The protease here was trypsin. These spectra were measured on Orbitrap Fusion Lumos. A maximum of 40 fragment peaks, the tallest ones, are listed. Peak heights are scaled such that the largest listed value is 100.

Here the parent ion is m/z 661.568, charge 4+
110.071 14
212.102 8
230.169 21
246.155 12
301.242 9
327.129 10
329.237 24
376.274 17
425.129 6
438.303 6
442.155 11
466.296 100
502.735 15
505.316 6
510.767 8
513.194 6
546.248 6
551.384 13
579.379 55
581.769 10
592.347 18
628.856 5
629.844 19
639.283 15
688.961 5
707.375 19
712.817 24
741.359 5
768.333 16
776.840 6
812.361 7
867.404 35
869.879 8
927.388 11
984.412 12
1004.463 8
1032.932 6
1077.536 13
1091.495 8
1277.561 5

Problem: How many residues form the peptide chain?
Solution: Residues: 19.

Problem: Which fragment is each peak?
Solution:
466.296: b2
579.379: b3
867.404: y5
329.237: b1
712.817: y10^2
230.169: whole tag
707.375: y4
592.347: y3
376.274: y1
768.333: y11-NH3^2
502.735: y6^2
639.283: y9^2
110.071: Imm-H
551.384: a3
984.412: y15^2
927.388: y14^2
442.155: int PNDD
581.769: y8^2
327.129: int PND
301.242: a1
1004.463: y6
212.102: int PN
1091.495: y7
869.879: y13^2
510.767: b7^2
812.361: y12^2
505.316: y2
513.194: int PNDDA
546.248: y7^2
1032.932: y16^2
438.303: a2
776.840: y11^2
1277.561: y9
688.961: y16^3
741.359: b11^2

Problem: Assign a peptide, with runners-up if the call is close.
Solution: [+229.1629]-VHIPNDDAQFDASHC[+57.0215]DSEK[+229.1629]
Match probability: 0.99

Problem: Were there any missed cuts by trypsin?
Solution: No missed cleavages.

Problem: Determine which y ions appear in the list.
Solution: y1, y2, y3, y4, y5, y6, y7, y8, y9, y10, y11, y12, y13, y14, y15 and y16.